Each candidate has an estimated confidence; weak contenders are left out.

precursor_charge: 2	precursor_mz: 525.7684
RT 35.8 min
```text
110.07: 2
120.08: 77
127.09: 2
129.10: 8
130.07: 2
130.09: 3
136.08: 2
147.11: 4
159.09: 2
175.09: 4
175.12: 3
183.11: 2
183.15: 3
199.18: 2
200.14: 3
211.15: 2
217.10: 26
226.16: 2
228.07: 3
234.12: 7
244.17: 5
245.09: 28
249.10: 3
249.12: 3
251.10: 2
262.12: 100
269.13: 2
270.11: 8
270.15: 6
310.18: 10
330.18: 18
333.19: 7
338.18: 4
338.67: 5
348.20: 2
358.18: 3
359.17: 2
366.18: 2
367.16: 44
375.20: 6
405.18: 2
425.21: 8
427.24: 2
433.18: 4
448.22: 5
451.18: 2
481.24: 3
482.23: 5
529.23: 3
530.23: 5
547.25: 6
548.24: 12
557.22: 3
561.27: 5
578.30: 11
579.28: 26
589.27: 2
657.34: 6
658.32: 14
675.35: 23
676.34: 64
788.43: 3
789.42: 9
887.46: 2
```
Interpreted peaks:
imm(F) 120.08
y1-H2O 129.10
y1-NH3 130.09
imm(Y) 136.08
y1 147.11
internal LP-CO 183.15
internal LP 211.15
a2 234.12
b2-NH3 245.09
b2 262.12
internal PGN(+0.98) 270.11
y2 310.18
y6(2+) 338.67
b3-NH3 358.18
internal PPGN(+0.98) 367.16
b3 375.20
y3 425.21
internal PGN(+0.98)Y 433.18
y4 482.23
internal PPGN(+0.98)Y 530.23
y5 579.28
y6 676.34
y7 789.42
Peptide: FNLPPGN(+0.98)YK
Estimated probability: 99%
PTMs: deamidation on N7
Chemical formula: C50H71N11O14
Precursor error: +3.9 ppm
Matched intensity: 67%
Order not shown by the fragments: F1-N2

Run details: This one is from Homo sapiens. Protein digestion was performed with trypsin. Spectra were acquired by HCD fragmentation.